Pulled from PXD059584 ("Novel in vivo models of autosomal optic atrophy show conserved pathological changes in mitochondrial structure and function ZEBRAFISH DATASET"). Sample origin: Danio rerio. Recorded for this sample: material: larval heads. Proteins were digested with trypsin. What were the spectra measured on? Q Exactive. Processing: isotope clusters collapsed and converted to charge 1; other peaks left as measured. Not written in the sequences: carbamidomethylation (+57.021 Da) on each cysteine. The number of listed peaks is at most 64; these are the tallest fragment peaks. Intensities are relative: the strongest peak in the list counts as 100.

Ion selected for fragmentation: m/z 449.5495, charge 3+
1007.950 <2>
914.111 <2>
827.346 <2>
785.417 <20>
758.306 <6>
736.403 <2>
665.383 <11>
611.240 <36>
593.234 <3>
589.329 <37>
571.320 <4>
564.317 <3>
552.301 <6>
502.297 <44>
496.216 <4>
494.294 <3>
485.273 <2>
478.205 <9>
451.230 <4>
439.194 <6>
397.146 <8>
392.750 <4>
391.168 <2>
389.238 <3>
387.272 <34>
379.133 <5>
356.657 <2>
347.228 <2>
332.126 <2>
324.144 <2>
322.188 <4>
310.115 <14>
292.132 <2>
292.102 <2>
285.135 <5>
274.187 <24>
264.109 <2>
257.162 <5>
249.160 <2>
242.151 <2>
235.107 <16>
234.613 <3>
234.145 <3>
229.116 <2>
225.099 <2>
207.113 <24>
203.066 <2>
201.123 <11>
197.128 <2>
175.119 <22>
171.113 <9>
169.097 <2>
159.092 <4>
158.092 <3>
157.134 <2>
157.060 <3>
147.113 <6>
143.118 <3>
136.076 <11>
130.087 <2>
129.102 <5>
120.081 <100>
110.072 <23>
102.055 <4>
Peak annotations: y1 +R (175.119) | y2 +V (274.187) | y3 +I (387.272) | y4 +D (502.297) | y5 +S (589.329) | y6 +F (736.403) | b3 +DGH (310.115) | b4 +S (397.146) | b5 +V (496.216) | b6 +D (611.240) | b7 +F (758.306) | y1-NH3 (158.092) | y2-NH3 (257.162) | y4-NH3 (485.273) | y5-H2O (571.320) | b3-H2O (292.102) | b4-H2O (379.133) | b5-H2O (478.205) | b6-H2O (593.234) | internal-DI-CO (201.123) | internal-SD (203.066) | internal-FS-CO (207.113) | internal-HS (225.099) | internal-DI (229.116) | internal-FS (235.107) | internal-HSVD (439.194) | imm. H (110.072) | imm. F (120.081)
Top hit: DGHSVDFSDIVR
P(correct): 0.99
Mods: none
Calculated monoisotopic mass: 1345.6262 Da
Mass error: +0.3 ppm
Cleavages seen: 9 of 11
Source protein: Titin isoform X1 (ttn.2, A0AC58GHF7)
Protein positions: 2365-2376
Protein's organism: Danio rerio